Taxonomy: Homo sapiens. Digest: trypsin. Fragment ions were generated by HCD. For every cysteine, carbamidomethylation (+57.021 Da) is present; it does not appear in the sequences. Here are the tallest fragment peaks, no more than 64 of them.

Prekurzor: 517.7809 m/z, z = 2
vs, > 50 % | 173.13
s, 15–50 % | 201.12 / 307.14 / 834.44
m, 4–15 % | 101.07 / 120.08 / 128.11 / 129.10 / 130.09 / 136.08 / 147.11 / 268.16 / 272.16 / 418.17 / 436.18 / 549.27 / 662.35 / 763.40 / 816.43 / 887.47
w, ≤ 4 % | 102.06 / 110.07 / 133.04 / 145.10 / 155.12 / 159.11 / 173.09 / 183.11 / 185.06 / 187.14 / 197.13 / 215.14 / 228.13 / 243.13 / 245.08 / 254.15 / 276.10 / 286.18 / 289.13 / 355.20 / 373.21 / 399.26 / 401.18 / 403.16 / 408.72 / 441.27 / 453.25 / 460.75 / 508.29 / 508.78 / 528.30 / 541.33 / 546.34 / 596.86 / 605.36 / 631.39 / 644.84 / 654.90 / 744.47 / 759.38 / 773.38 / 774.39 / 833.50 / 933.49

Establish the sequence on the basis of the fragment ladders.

The precursor ion at m/z 517.7809 carries charge 2+, so its neutral mass is 1033.547 Da.

With water plus a proton (19.018) as the starting point, the y ladder from the C-terminus reads:
y1 147.11: +128.09 = K
y2 307.14: +160.03 = C(+57.02)
y3 436.18: +129.04 = E
y4 549.27: +113.09 = L/I
y5 662.35: +113.08 = L/I
y6 763.40: +101.05 = T
y7 834.44: +71.04 = A
What is left from the last y ion to MH+: 200.11 = a gap that could be L/I + S, or T + V

The b series is read from the N-terminus and starts from a proton (1.007):
b2 201.12: +200.11 = a gap that could be L/I + S, or T + V
b3 272.16: +71.04 = A
b4 373.21: +101.05 = T

Combined: (200.11 Da)ATLLECK. These steps give only the mass of each gap. Each L may be isoleucine.

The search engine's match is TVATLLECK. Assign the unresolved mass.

200.11: TV, 200.116 by calculation
Its calculated mass is 1033.548 Da, and the precursor gives 1033.547.

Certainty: 99%
Explained peaks: 147.11 = y1 +K; 307.14 = y2 +C; 436.18 = y3 +E; 549.27 = y4 +L; 662.35 = y5 +L; 763.40 = y6 +T; 834.44 = y7 +A; 201.12 = b2 +TV; 272.16 = b3 +A; 373.21 = b4 +T; 129.10 = y1-H2O; 130.09 = y1-NH3; 289.13 = y2-H2O; 418.17 = y3-H2O; 816.43 = y7-H2O; 408.72 = y7-H2O²⁺; 183.11 = b2-H2O; 254.15 = b3-H2O; 355.20 = b4-H2O; 173.13 = a2; 145.10 = AT-CO internal; 173.09 = AT internal; 187.14 = TL-CO internal; 197.13 = TL-H2O internal; 215.14 = TL internal; 243.13 = LE internal; 268.16 = ATL-H2O internal; 286.18 = ATL internal; 399.26 = ATLL internal; 403.16 = LEC internal; 102.06 = imm E; 133.04 = imm C(cam)